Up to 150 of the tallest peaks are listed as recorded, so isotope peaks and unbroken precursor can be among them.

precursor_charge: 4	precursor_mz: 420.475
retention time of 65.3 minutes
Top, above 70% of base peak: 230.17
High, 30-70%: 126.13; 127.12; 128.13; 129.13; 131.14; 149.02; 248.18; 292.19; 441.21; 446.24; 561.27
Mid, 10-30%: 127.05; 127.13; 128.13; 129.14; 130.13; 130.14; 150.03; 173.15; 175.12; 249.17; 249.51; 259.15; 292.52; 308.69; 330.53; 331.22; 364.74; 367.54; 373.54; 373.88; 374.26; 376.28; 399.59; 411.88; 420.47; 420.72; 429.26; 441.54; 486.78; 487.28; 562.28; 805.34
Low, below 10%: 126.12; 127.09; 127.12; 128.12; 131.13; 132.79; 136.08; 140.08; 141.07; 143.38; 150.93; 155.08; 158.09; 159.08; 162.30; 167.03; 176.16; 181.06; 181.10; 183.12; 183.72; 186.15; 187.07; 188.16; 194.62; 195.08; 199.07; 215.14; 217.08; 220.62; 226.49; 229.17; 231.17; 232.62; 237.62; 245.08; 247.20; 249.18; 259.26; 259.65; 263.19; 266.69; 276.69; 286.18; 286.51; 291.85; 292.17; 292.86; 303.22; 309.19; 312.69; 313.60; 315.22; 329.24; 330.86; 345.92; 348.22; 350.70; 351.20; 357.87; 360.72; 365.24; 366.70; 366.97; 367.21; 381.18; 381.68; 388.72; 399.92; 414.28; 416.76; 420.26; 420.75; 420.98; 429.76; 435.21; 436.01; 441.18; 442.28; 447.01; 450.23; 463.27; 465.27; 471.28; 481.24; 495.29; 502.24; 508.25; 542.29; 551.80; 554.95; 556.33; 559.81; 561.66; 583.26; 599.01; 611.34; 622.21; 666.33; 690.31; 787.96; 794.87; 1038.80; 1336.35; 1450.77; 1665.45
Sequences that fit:
- [TMT6plex]-TDDEDEGRRK[TMT6plex] (confidence 98%)
Molecular formula: C62[13C]8H117N19[15N]2O26
Calculated monoisotopic mass: 1677.8688 Da
From protein: FERM, ARHGEF and pleckstrin domain-containing protein 1 (FARP1, Q9Y4F1)
Residues: 525-534
Taxon: Homo sapiens
Residues the ladder does not order: G7-R8
Peak assignments: tag ion at 230.17, y5 3+ at 292.19, b3 at 561.27, reporter at 127.12, reporter at 129.13, b2 at 446.24, reporter at 128.13, reporter at 131.14, reporter at 126.13, precursor 4+ M+1 at 420.72, reporter at 129.14, reporter at 130.14, y4-NH3 2+ at 364.74, b5 at 805.34, reporter at 130.13, y5-NH3 2+ at 429.26, y7 3+ at 373.54, y1 at 376.28, reporter at 128.13, y6 3+ at 330.53, precursor 4+ at 420.47, y5 3+ M+1 at 292.52, y6-NH3 2+ at 486.78, y4 3+ at 249.17, reporter at 127.13, b3 M+1 at 562.28, b1 at 331.22, y6-NH3 2+ M+1 at 487.28, y4 3+ M+1 at 249.51, y7 3+ M+1 at 373.88, y8 3+ at 411.88, b4 at 690.31, tag ion M+1 at 231.17, y5-NH3 2+ M+1 at 429.76, a1 at 303.22, y4-NH3 2+ M+1 at 365.24, y9 3+ at 450.23, y9-NH3 2+ at 666.33, y6 3+ M+1 at 330.86, y6 2+ at 495.29, y7 2+ at 559.81, b9 3+ at 435.21, reporter at 127.12, y5 3+ M+2 at 292.86, precursor 4+ M+2 at 420.98, reporter at 126.12, reporter at 128.12, y2 2+ at 266.69, reporter at 131.13

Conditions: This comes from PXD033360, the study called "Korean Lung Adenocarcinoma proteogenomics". The origin of the sample is Homo sapiens. Sample details: material: lung tissue; clinical group: never-smoker lung adenocarcinoma without EGFR or ALK alteration; extract: tryptic peptides, high-pH reversed-phase fraction, global proteome; fraction: 7. Protease for the digest: trypsin. Instrument: Q Exactive; fragmentation: HCD.